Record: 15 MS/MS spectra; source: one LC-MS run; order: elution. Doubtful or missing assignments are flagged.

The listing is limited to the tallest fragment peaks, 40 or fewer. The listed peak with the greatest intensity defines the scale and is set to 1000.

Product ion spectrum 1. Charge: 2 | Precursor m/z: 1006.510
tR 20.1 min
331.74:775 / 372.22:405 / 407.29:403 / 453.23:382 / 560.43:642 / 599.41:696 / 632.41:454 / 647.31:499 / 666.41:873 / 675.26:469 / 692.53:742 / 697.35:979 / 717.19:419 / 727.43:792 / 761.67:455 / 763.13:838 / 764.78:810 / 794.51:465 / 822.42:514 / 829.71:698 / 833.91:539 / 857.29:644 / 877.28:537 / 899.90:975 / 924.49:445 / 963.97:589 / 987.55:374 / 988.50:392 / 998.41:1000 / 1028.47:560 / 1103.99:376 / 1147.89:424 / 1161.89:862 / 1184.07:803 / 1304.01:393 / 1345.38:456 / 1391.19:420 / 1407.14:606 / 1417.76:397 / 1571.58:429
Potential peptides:
#1 [Acetyl]-SAMENGQDLAEQPVKKPK | 85%
#2 other | 15%
Bonds covered: 4 of 17; Stretches of unproven order: S1-G6, Q7-L9, A10-P13, V14-K15, K16-K18
Peak assignments:
331.74:775 = none / 372.22:405 = y3 / 407.29:403 = none / 453.23:382 = none / 560.43:642 = none / 599.41:696 = y5 / 632.41:454 = b6 / 647.31:499 = none / 666.41:873 = none / 675.26:469 = none / 692.53:742 = none / 697.35:979 = none / 717.19:419 = none / 727.43:792 = none / 761.67:455 = none / 763.13:838 = none / 764.78:810 = none / 794.51:465 = none / 822.42:514 = none / 829.71:698 = none / 833.91:539 = none / 857.29:644 = b8-18 / 877.28:537 = none / 899.90:975 = none / 924.49:445 = none / 963.97:589 = none / 987.55:374 = none / 988.50:392 = b9 / 998.41:1000 = none / 1028.47:560 = none / 1103.99:376 = none / 1147.89:424 = none / 1161.89:862 = none / 1184.07:803 = none / 1304.01:393 = none / 1345.38:456 = none / 1391.19:420 = none / 1407.14:606 = none / 1417.76:397 = none / 1571.58:429 = none

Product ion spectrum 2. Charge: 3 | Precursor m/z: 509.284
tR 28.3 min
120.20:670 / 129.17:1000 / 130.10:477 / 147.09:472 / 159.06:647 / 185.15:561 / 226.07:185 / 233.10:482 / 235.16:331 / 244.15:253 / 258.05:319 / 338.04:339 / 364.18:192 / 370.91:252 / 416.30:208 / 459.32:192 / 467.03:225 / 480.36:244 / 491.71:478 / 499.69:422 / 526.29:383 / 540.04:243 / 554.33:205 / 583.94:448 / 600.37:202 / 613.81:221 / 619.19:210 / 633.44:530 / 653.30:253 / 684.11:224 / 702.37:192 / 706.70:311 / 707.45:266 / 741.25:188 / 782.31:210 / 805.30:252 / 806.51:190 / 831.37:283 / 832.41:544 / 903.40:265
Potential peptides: not identified

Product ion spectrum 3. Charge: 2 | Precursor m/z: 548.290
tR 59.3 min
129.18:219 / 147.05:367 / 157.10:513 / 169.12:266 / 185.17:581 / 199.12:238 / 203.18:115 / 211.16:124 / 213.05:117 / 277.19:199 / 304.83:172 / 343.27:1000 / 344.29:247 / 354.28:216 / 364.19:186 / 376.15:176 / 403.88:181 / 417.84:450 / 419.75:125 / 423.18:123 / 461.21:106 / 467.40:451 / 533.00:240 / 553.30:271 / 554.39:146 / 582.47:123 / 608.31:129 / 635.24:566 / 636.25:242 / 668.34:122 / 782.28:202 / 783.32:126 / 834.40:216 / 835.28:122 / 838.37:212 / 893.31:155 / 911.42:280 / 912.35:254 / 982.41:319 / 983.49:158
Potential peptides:
#1 LAEFPDYLK | 99%
Bonds covered: 6 of 8; Stretches of unproven order: P5-D6, Y7-L8
Peak assignments:
129.18:219 = none / 147.05:367 = y1 / 157.10:513 = a2 / 169.12:266 = none / 185.17:581 = b2 / 199.12:238 = none / 203.18:115 = none / 211.16:124 = none / 213.05:117 = none / 277.19:199 = none / 304.83:172 = none / 343.27:1000 = none / 344.29:247 = none / 354.28:216 = none / 364.19:186 = none / 376.15:176 = none / 403.88:181 = none / 417.84:450 = none / 419.75:125 = none / 423.18:123 = y3 / 461.21:106 = b4 / 467.40:451 = none / 533.00:240 = none / 553.30:271 = none / 554.39:146 = none / 582.47:123 = none / 608.31:129 = none / 635.24:566 = y5 / 636.25:242 = y5 13C / 668.34:122 = none / 782.28:202 = y6 / 783.32:126 = y6 13C / 834.40:216 = none / 835.28:122 = none / 838.37:212 = none / 893.31:155 = none / 911.42:280 = y7 / 912.35:254 = none / 982.41:319 = y8 / 983.49:158 = y8 13C

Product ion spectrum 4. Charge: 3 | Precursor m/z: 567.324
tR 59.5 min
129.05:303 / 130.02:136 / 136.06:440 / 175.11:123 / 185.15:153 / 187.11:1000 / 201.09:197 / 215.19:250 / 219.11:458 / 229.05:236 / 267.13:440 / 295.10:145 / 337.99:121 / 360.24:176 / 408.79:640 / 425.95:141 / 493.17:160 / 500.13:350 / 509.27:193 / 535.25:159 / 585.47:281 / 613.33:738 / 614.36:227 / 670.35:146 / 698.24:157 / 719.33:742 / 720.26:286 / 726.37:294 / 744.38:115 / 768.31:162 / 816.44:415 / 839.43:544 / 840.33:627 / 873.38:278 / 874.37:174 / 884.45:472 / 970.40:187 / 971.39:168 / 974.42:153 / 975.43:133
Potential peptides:
#1 LRMVIITGPPEAQFK | 99%
Bonds covered: 9 of 14; Stretches of unproven order: L1-R2, P10-E11, A12-K15
Peak assignments:
129.05:303 = y1-18 / 130.02:136 = none / 136.06:440 = b2^2 / 175.11:123 = none / 185.15:153 = none / 187.11:1000 = none / 201.09:197 = b3^2 / 215.19:250 = none / 219.11:458 = none / 229.05:236 = none / 267.13:440 = none / 295.10:145 = none / 337.99:121 = none / 360.24:176 = y6^2 / 408.79:640 = y7^2 / 425.95:141 = none / 493.17:160 = y4 / 500.13:350 = b4 / 509.27:193 = none / 535.25:159 = y10-18^2 / 585.47:281 = none / 613.33:738 = b5 / 614.36:227 = b5 13C / 670.35:146 = none / 698.24:157 = none / 719.33:742 = y6 / 720.26:286 = y6 13C / 726.37:294 = b6 / 744.38:115 = none / 768.31:162 = none / 816.44:415 = y7 / 839.43:544 = none / 840.33:627 = none / 873.38:278 = y8 / 874.37:174 = y8 13C / 884.45:472 = b8 / 970.40:187 = none / 971.39:168 = none / 974.42:153 = y9 / 975.43:133 = none

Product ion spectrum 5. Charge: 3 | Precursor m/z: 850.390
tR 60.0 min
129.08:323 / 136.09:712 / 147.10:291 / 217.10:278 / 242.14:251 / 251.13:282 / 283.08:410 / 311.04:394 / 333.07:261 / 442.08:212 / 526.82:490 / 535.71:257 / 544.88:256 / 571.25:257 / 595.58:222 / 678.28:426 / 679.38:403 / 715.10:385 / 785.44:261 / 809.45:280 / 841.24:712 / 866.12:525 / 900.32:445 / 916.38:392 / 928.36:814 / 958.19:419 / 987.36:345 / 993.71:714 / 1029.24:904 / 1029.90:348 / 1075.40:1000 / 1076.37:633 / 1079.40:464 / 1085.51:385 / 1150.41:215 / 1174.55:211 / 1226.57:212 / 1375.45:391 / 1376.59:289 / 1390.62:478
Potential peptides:
#1 ELREGSLDSTATDVFSYSEEGEK | 99%
Bonds covered: 12 of 22; Stretches of unproven order: E1-L7, T12-D13, S18-E20, G21-E22
Peak assignments:
129.08:323 = y1-18 / 136.09:712 = Y immonium / 147.10:291 = y1 / 217.10:278 = none / 242.14:251 = none / 251.13:282 = none / 283.08:410 = none / 311.04:394 = none / 333.07:261 = y3 / 442.08:212 = none / 526.82:490 = none / 535.71:257 = b10-18^2 / 544.88:256 = b10^2 / 571.25:257 = b11-18^2 / 595.58:222 = none / 678.28:426 = y6 / 679.38:403 = none / 715.10:385 = none / 785.44:261 = b7 / 809.45:280 = none / 841.24:712 = y7 / 866.12:525 = none / 900.32:445 = b8 / 916.38:392 = none / 928.36:814 = y8 / 958.19:419 = none / 987.36:345 = b9 / 993.71:714 = none / 1029.24:904 = none / 1029.90:348 = none / 1075.40:1000 = y9 / 1076.37:633 = y9 13C / 1079.40:464 = none / 1085.51:385 = none / 1150.41:215 = none / 1174.55:211 = y10 / 1226.57:212 = none / 1375.45:391 = b13 / 1376.59:289 = b13 13C / 1390.62:478 = y12

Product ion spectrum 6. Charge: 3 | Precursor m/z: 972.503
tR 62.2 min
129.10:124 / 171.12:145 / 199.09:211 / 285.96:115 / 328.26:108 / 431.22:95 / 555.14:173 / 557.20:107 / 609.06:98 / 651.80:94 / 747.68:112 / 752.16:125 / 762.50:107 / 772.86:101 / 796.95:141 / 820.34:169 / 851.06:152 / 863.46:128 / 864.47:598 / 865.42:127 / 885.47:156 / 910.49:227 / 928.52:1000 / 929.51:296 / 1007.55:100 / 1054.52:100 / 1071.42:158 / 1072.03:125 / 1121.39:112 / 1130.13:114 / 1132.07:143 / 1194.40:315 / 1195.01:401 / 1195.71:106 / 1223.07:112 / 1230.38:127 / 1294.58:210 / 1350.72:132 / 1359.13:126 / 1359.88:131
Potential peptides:
#1 VVEEAPSTFLDPETRRAMGEQAVALAK | 60%
#2 other | 40%
Peak assignments:
129.10:124 = y1-18 / 171.12:145 = a2 / 199.09:211 = b2 / 285.96:115 = none / 328.26:108 = b3 / 431.22:95 = none / 555.14:173 = none / 557.20:107 = none / 609.06:98 = none / 651.80:94 = none / 747.68:112 = none / 752.16:125 = none / 762.50:107 = none / 772.86:101 = none / 796.95:141 = y22^3 / 820.34:169 = none / 851.06:152 = none / 863.46:128 = y24^3 / 864.47:598 = y16^2 / 865.42:127 = none / 885.47:156 = none / 910.49:227 = none / 928.52:1000 = none / 929.51:296 = none / 1007.55:100 = none / 1054.52:100 = none / 1071.42:158 = none / 1072.03:125 = none / 1121.39:112 = none / 1130.13:114 = none / 1132.07:143 = none / 1194.40:315 = none / 1195.01:401 = y22^2 / 1195.71:106 = none / 1223.07:112 = none / 1230.38:127 = y23^2 / 1294.58:210 = y24^2 / 1350.72:132 = none / 1359.13:126 = y25^2 / 1359.88:131 = none

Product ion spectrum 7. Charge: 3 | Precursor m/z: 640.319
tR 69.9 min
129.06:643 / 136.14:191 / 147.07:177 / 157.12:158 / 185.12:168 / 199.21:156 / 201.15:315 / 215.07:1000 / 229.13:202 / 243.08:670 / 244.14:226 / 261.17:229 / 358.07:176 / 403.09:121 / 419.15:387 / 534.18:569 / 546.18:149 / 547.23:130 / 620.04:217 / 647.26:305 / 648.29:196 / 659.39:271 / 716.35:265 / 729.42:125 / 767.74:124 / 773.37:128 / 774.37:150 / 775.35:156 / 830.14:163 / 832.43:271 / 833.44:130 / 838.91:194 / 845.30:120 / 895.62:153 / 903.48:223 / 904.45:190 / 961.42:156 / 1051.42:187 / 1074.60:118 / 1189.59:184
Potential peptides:
#1 LEMDLKDLEGQIDSANK | 99%
Bonds covered: 15 of 16; Protein: Myosin-9 (myh9.S, A0A1L8GGP5); Stretches of unproven order: S14-A15
Peak assignments:
129.06:643 = y1-18 / 136.14:191 = none / 147.07:177 = y1 / 157.12:158 = none / 185.12:168 = none / 199.21:156 = none / 201.15:315 = none / 215.07:1000 = a2 / 229.13:202 = none / 243.08:670 = b2 / 244.14:226 = none / 261.17:229 = y2 / 358.07:176 = none / 403.09:121 = none / 419.15:387 = y4 / 534.18:569 = y5 / 546.18:149 = none / 547.23:130 = none / 620.04:217 = none / 647.26:305 = y6 / 648.29:196 = none / 659.39:271 = y12^2 / 716.35:265 = y13^2 / 729.42:125 = none / 767.74:124 = none / 773.37:128 = y14^2 / 774.37:150 = none / 775.35:156 = y7 / 830.14:163 = b15^2 or y15-18^2 / 832.43:271 = y8 / 833.44:130 = y8 13C / 838.91:194 = y15^2 / 845.30:120 = b7 / 895.62:153 = none / 903.48:223 = y16^2 / 904.45:190 = none / 961.42:156 = y9 / 1051.42:187 = none / 1074.60:118 = y10 / 1189.59:184 = y11

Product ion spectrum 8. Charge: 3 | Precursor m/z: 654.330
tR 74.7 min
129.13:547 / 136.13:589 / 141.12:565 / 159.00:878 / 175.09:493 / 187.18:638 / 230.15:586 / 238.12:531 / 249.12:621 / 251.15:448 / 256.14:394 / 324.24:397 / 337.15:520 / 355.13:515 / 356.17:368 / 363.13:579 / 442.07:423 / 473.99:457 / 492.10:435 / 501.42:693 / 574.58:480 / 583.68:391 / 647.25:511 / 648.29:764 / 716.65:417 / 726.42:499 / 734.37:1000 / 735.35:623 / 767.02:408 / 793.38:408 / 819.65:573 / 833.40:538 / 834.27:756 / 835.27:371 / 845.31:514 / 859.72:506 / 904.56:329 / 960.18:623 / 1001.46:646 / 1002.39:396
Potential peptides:
#1 SHVSVSFTDPAVSMDLLR | 99%
Bonds covered: 9 of 17; Stretches of unproven order: S1-V3, S4-V5, S6-T8, M14-L17
Peak assignments:
129.13:547 = none / 136.13:589 = none / 141.12:565 = none / 159.00:878 = none / 175.09:493 = y1 / 187.18:638 = none / 230.15:586 = none / 238.12:531 = none / 249.12:621 = none / 251.15:448 = none / 256.14:394 = none / 324.24:397 = b3 or y5^2 / 337.15:520 = none / 355.13:515 = none / 356.17:368 = none / 363.13:579 = none / 442.07:423 = none / 473.99:457 = none / 492.10:435 = none / 501.42:693 = y9^2 / 574.58:480 = none / 583.68:391 = none / 647.25:511 = y5 / 648.29:764 = p-18^3 / 716.65:417 = none / 726.42:499 = y13^2 / 734.37:1000 = y6 / 735.35:623 = y6 13C / 767.02:408 = none / 793.38:408 = none / 819.65:573 = y15^2 / 833.40:538 = y7 / 834.27:756 = none / 835.27:371 = none / 845.31:514 = b8 / 859.72:506 = none / 904.56:329 = y8 / 960.18:623 = none / 1001.46:646 = y9 / 1002.39:396 = y9 13C

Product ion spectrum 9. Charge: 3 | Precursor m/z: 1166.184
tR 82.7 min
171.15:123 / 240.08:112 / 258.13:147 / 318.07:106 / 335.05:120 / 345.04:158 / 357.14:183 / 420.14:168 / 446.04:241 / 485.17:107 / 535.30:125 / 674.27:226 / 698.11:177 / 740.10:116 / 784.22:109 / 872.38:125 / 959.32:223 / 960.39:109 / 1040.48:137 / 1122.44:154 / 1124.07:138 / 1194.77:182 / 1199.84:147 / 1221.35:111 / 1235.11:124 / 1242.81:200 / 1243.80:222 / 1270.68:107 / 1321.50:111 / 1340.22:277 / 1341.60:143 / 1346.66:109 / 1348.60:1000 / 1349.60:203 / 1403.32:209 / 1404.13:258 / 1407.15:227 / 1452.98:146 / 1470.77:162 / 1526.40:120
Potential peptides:
#1 TSEQLDQPISACSFNHNGNIFAYSSSYDWSK | 90%
Bonds covered: 11 of 30; Protein: Rae1 protein homolog (XELAEV_18043499mg, A0A974H2F2); Stretches of unproven order: T1-E3, L5-D6, Q7-I9, A11-A22, W29-K31
Peak assignments:
171.15:123 = none / 240.08:112 = none / 258.13:147 = none / 318.07:106 = b3 / 335.05:120 = none / 345.04:158 = none / 357.14:183 = none / 420.14:168 = y3 / 446.04:241 = b4 / 485.17:107 = none / 535.30:125 = y4 / 674.27:226 = b6 / 698.11:177 = y5 / 740.10:116 = none / 784.22:109 = b7-18 or y13^2 / 872.38:125 = y7 / 959.32:223 = y8 / 960.39:109 = y8 13C / 1040.48:137 = none / 1122.44:154 = y9 / 1124.07:138 = none / 1194.77:182 = none / 1199.84:147 = y21^2 / 1221.35:111 = none / 1235.11:124 = none / 1242.81:200 = y22^2 / 1243.80:222 = none / 1270.68:107 = none / 1321.50:111 = none / 1340.22:277 = none / 1341.60:143 = none / 1346.66:109 = none / 1348.60:1000 = none / 1349.60:203 = none / 1403.32:209 = none / 1404.13:258 = none / 1407.15:227 = none / 1452.98:146 = none / 1470.77:162 = none / 1526.40:120 = y27^2

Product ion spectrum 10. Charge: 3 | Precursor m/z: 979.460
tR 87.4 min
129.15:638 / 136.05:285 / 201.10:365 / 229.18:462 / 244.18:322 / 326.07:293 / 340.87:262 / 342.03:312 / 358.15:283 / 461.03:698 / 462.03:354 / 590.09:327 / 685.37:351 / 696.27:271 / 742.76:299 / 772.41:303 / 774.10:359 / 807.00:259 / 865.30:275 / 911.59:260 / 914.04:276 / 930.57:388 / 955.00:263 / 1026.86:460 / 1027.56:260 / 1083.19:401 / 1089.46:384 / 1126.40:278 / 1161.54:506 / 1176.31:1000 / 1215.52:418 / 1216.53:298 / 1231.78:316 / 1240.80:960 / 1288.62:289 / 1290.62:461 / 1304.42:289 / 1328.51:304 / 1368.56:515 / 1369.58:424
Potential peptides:
#1 LDEVEGEITSYQDEIENELENSRPK | 90%
Bonds covered: 9 of 24; Protein: Transcription factor IIIB 90 kDa subunit (brf1.L, Q63ZQ0); Stretches of unproven order: L1-D2, G6-E7, T9-E14, E16-R23, P24-K25
Peak assignments:
129.15:638 = y1-18 / 136.05:285 = Y immonium / 201.10:365 = a2 / 229.18:462 = b2 / 244.18:322 = y2 / 326.07:293 = none / 340.87:262 = none / 342.03:312 = none / 358.15:283 = b3 / 461.03:698 = none / 462.03:354 = none / 590.09:327 = none / 685.37:351 = none / 696.27:271 = none / 742.76:299 = none / 772.41:303 = b7 / 774.10:359 = none / 807.00:259 = none / 865.30:275 = none / 911.59:260 = none / 914.04:276 = none / 930.57:388 = none / 955.00:263 = none / 1026.86:460 = y17^2 / 1027.56:260 = none / 1083.19:401 = y18^2 / 1089.46:384 = none / 1126.40:278 = none / 1161.54:506 = none / 1176.31:1000 = y20^2 / 1215.52:418 = y10 / 1216.53:298 = y10 13C / 1231.78:316 = none / 1240.80:960 = y21^2 / 1288.62:289 = none / 1290.62:461 = none / 1304.42:289 = none / 1328.51:304 = y11 / 1368.56:515 = none / 1369.58:424 = none

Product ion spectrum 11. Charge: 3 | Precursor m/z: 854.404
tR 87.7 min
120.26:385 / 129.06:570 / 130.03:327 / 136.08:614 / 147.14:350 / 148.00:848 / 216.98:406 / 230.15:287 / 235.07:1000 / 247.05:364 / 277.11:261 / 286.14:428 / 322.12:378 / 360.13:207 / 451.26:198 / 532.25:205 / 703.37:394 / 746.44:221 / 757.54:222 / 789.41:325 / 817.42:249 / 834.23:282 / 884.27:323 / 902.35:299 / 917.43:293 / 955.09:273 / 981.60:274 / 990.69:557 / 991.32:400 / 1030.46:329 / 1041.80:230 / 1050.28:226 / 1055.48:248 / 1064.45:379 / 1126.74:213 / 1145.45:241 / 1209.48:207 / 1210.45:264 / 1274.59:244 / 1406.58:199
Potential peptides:
#1 MDITAKELQDEKETAFEFLSSE | 99%
Bonds covered: 12 of 21; Stretches of unproven order: M1-D2, T4-A5, K6-E7, Q9-D10, K12-E17
Peak assignments:
120.26:385 = F immonium / 129.06:570 = none / 130.03:327 = none / 136.08:614 = none / 147.14:350 = none / 148.00:848 = y1 / 216.98:406 = none / 230.15:287 = none / 235.07:1000 = y2 / 247.05:364 = b2 / 277.11:261 = none / 286.14:428 = none / 322.12:378 = y3 / 360.13:207 = b3 / 451.26:198 = none / 532.25:205 = b5 / 703.37:394 = none / 746.44:221 = none / 757.54:222 = b13-18^2 or y13-18^2 / 789.41:325 = b7 / 817.42:249 = none / 834.23:282 = none / 884.27:323 = none / 902.35:299 = b8 / 917.43:293 = b16-17^2 or b16-18^2 / 955.09:273 = none / 981.60:274 = b17-18^2 / 990.69:557 = b17^2 / 991.32:400 = none / 1030.46:329 = y9 or b9 / 1041.80:230 = none / 1050.28:226 = none / 1055.48:248 = b18-17^2 or b18-18^2 / 1064.45:379 = b18^2 / 1126.74:213 = none / 1145.45:241 = b10 / 1209.48:207 = none / 1210.45:264 = none / 1274.59:244 = b11 / 1406.58:199 = none

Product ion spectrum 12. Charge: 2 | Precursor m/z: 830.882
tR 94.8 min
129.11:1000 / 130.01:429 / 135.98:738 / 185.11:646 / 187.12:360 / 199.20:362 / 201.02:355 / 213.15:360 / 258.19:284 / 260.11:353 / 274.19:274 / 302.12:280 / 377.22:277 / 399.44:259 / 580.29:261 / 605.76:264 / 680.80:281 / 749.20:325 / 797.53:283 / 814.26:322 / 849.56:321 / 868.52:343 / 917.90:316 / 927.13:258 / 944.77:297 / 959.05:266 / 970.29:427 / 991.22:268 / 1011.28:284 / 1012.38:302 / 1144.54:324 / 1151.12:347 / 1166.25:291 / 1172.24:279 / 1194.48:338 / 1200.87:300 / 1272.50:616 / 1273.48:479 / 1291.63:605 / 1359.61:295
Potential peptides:
#1 DWSPYYMTIEDLK | 90%
Bonds covered: 5 of 12; Stretches of unproven order: D1-W2, P4-Y5, M7-D11, L12-K13
Peak assignments:
129.11:1000 = y1-18 / 130.01:429 = none / 135.98:738 = Y immonium / 185.11:646 = none / 187.12:360 = none / 199.20:362 = none / 201.02:355 = none / 213.15:360 = none / 258.19:284 = none / 260.11:353 = y2 / 274.19:274 = a2 / 302.12:280 = b2 / 377.22:277 = none / 399.44:259 = none / 580.29:261 = none / 605.76:264 = none / 680.80:281 = y11^2 / 749.20:325 = none / 797.53:283 = none / 814.26:322 = none / 849.56:321 = y7 / 868.52:343 = none / 917.90:316 = none / 927.13:258 = none / 944.77:297 = none / 959.05:266 = none / 970.29:427 = none / 991.22:268 = none / 1011.28:284 = none / 1012.38:302 = y8 / 1144.54:324 = none / 1151.12:347 = none / 1166.25:291 = none / 1172.24:279 = none / 1194.48:338 = none / 1200.87:300 = none / 1272.50:616 = y10 / 1273.48:479 = y10 13C / 1291.63:605 = none / 1359.61:295 = y11

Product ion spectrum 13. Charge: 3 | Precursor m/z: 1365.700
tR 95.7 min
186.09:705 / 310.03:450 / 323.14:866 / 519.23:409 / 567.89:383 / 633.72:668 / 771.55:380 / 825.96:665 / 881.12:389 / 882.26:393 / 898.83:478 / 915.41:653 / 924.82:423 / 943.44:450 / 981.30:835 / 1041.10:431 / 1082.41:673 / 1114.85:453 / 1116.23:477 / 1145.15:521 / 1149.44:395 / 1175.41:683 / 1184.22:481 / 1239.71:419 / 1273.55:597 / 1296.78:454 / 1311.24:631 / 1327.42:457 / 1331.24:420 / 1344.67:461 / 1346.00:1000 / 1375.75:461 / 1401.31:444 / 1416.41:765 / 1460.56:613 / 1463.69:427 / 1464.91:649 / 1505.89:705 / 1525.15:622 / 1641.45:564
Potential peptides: unassigned

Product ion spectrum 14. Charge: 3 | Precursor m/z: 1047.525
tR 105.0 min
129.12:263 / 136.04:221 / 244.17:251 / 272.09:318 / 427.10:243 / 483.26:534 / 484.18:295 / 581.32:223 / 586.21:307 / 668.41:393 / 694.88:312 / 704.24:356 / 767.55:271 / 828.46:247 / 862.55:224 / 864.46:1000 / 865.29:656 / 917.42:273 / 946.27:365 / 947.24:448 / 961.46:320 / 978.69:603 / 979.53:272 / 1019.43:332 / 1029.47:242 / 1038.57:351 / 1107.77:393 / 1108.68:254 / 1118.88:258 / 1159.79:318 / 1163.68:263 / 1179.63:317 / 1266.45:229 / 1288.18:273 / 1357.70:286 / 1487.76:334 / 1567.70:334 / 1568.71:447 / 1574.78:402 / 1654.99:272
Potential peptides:
#1 DIRVLYGETPWGVSPICFENPVNAPNPR | 90%
Bonds covered: 11 of 27; Protein: acetyl-CoA carboxylase (LOC108715603, A0A1L8HZX3); Stretches of unproven order: D1-E8, T9-V13, P15-I16, C17-F18, N23-A24, P25-N26, P27-R28
Peak assignments:
129.12:263 = none / 136.04:221 = Y immonium / 244.17:251 = none / 272.09:318 = y2 / 427.10:243 = none / 483.26:534 = y4 / 484.18:295 = none / 581.32:223 = none / 586.21:307 = none / 668.41:393 = y6 / 694.88:312 = none / 704.24:356 = none / 767.55:271 = y7 / 828.46:247 = none / 862.55:224 = none / 864.46:1000 = y8 / 865.29:656 = y8 13C / 917.42:273 = none / 946.27:365 = b8 / 947.24:448 = none / 961.46:320 = none / 978.69:603 = y9 / 979.53:272 = y9 13C / 1019.43:332 = none / 1029.47:242 = b9-18 / 1038.57:351 = none / 1107.77:393 = y10 / 1108.68:254 = y10 13C / 1118.88:258 = none / 1159.79:318 = none / 1163.68:263 = none / 1179.63:317 = none / 1266.45:229 = none / 1288.18:273 = none / 1357.70:286 = y12 / 1487.76:334 = none / 1567.70:334 = y14 / 1568.71:447 = none / 1574.78:402 = none / 1654.99:272 = y15

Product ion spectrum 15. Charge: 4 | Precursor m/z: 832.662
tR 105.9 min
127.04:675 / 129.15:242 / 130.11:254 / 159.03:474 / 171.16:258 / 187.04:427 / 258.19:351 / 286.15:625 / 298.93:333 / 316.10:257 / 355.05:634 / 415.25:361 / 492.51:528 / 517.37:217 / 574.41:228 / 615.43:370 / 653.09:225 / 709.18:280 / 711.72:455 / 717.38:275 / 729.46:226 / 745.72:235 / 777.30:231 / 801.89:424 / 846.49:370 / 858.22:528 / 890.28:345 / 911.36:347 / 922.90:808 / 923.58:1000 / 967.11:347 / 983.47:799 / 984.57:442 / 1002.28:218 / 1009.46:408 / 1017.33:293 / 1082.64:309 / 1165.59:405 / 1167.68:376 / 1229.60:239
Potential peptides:
#1 VWEFPPHTTEATCNLWSVFVHETVVGVSR | 99%
Bonds covered: 13 of 28; Protein: TRPM8 channel-associated factor homolog (LOC108711268, A0A1L8GZZ1); Stretches of unproven order: V1-W2, P5-T8, T9-A11, T12-N14, W16-V18, T23-V24, V25-R29
Peak assignments:
127.04:675 = none / 129.15:242 = none / 130.11:254 = none / 159.03:474 = W immonium / 171.16:258 = none / 187.04:427 = none / 258.19:351 = a2 / 286.15:625 = b2 / 298.93:333 = none / 316.10:257 = none / 355.05:634 = none / 415.25:361 = b3 / 492.51:528 = y9^2 / 517.37:217 = y5 / 574.41:228 = none / 615.43:370 = y11^2 / 653.09:225 = none / 709.18:280 = none / 711.72:455 = none / 717.38:275 = y7 / 729.46:226 = none / 745.72:235 = none / 777.30:231 = none / 801.89:424 = y14^2 / 846.49:370 = y8 / 858.22:528 = y15^2 / 890.28:345 = none / 911.36:347 = none / 922.90:808 = y25^3 / 923.58:1000 = none / 967.11:347 = none / 983.47:799 = y9 / 984.57:442 = y9 13C / 1002.28:218 = none / 1009.46:408 = none / 1017.33:293 = y18^2 / 1082.64:309 = y10 / 1165.59:405 = none / 1167.68:376 = y21^2 / 1229.60:239 = y11

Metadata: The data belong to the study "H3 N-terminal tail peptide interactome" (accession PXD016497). Sample source (organism): Xenopus laevis. The sample: material: egg extract; extract: biotinylated H3.3 N-terminal tail peptide pull-down, streptavidin beads. Proteolysis: trypsin. Fragmentation: HCD; instrument: Orbitrap Fusion. Fragment m/z values are accurate only to about 0.5.